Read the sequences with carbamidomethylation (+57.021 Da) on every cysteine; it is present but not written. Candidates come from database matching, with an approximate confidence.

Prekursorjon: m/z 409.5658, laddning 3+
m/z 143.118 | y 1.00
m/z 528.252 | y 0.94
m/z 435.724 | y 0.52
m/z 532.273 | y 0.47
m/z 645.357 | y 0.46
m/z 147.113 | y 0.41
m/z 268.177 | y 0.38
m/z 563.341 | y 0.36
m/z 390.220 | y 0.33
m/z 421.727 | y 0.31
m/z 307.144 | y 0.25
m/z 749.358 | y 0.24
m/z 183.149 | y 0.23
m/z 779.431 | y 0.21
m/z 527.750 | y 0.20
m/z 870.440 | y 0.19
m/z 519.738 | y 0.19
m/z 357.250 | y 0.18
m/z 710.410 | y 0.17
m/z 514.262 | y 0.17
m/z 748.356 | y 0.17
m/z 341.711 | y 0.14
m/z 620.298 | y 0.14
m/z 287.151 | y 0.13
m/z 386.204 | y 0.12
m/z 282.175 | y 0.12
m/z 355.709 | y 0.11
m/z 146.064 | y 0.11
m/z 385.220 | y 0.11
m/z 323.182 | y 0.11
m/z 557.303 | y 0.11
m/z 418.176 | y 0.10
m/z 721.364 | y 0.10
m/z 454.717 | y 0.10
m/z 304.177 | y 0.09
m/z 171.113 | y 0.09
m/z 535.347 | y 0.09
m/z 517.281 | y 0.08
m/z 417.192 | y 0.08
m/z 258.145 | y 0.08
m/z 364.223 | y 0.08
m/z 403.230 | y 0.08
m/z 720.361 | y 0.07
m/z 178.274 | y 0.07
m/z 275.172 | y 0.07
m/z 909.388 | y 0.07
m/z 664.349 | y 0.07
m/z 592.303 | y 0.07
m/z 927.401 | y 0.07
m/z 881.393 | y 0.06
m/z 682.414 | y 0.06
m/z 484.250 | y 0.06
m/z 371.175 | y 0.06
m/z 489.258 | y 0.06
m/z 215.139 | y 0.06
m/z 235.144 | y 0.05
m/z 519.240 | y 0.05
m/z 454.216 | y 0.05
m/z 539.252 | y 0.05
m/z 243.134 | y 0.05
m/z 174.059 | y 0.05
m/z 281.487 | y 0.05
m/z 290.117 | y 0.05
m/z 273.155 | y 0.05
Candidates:
* LVRGHFCPIK	very strong, 99%
Modified residues: only the fixed ones
Formula: C56H91N17O12S
Intensity explained: 24%
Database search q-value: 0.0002
Precursor neutral mass: 1225.676 Da
Order not shown by the fragments: V2-H5
Peaks accounted for:
* 435.724 = b7²⁺
* 147.113 = y1
* 563.341 = b5
* 870.440 = b7
* 357.250 = y3
* 710.410 = b6
* 282.175 = b5²⁺
* 355.709 = b6²⁺
* 557.303 = y9²⁺
* 535.347 = a5
* 517.281 = y4
* 664.349 = y5
* 682.414 = a6
* 484.250 = b8²⁺
* 371.175 = CPI internal

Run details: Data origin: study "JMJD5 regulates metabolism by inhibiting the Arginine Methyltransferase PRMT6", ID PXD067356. Organisms in this study: Homo sapiens and Mus musculus. Sample details: genotype: JMJD5 wild type. Enzyme: trypsin. MS/MS on Orbitrap Fusion Lumos, fragmentation by HCD.